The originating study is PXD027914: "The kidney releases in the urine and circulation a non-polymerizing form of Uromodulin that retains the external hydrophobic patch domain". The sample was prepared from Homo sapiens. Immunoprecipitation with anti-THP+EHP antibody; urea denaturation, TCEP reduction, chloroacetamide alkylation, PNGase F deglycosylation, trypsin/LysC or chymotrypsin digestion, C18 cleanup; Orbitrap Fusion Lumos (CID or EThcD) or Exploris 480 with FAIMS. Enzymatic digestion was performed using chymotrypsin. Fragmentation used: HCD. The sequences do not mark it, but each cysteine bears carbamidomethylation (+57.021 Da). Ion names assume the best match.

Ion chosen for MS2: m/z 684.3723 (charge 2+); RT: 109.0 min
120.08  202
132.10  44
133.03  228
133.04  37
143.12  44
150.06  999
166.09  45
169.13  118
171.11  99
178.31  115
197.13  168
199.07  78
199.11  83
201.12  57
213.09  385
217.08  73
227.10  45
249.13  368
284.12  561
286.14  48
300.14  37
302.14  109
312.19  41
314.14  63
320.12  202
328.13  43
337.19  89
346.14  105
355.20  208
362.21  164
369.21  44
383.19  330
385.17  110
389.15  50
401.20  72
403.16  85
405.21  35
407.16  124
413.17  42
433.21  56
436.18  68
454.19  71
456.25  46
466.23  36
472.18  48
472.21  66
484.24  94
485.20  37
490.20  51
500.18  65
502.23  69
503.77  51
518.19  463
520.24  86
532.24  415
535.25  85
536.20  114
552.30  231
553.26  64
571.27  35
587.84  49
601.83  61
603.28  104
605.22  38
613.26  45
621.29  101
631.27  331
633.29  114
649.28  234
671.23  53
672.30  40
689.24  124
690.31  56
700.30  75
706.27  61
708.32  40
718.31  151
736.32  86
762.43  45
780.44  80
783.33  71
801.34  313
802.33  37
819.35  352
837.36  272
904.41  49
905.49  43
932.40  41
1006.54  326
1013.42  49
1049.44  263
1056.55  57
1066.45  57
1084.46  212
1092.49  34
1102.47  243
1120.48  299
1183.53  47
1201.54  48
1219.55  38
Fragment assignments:
120.08  imm F
166.09  y1
171.11  a2
199.11  b2
312.19  b3
362.21  y3
369.21  b4
503.77  b9++
552.30  b10++
601.83  b11++
762.43  b7-H2O
780.44  b7
1006.54  b9
1056.55  y9
Peptide candidates:
1. TPLGPKWPEPVF: 0.90
Modifications: none; Precursor error: +1.1 ppm; Matched intensity: 12%; Backbone bonds with an ion: 7 of 11; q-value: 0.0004; Organism: Homo sapiens